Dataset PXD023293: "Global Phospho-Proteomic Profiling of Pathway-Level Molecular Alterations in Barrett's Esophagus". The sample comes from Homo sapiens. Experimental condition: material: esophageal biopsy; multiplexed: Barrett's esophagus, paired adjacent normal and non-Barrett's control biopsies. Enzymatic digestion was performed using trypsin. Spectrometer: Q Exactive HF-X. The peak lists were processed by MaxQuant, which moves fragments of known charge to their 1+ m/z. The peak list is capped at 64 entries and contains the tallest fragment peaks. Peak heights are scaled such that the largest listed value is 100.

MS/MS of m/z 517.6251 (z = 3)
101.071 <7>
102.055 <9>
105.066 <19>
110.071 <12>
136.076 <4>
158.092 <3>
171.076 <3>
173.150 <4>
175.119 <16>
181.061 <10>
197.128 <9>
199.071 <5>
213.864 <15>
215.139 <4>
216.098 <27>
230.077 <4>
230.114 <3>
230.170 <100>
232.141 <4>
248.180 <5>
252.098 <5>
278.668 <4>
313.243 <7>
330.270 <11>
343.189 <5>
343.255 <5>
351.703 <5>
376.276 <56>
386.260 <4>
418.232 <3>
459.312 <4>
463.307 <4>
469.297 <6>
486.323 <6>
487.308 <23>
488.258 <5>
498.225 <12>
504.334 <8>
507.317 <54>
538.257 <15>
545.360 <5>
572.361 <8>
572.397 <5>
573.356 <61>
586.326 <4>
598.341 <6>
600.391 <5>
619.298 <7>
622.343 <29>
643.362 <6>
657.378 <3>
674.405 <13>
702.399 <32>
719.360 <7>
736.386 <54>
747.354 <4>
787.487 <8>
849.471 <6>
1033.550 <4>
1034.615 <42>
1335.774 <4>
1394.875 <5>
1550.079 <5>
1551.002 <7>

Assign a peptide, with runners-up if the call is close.
SQK(tmt)EINDMK(tmt) - 0.99

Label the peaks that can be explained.
101.07 (Q immonium), 102.06 (E immonium), 199.07 (b2-NH3), 216.10 (b2), 230.08 (ND internal), 230.17 (tag ion), 278.67 (b3-NH3^2+), 343.19 (b4-NH3^2+), 351.70 (b4^2+), 376.28 (y1), 459.31 (K(tmt)E-CO internal), 469.30 (K(tmt)E-H2O internal), 486.32 (QK(tmt) internal), 487.31 (K(tmt)E internal), 507.32 (y2), 545.36 (a3), 573.36 (b3), 600.39 (K(tmt)EI internal), 622.34 (y3), 674.41 (a4), 702.40 (b4), 719.36 (y4-NH3), 736.39 (y4), 849.47 (y5), 1335.77 (y7)

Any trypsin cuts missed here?
n = 1; after K3.

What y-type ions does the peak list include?
y1, y2, y3, y4, y5 and y7.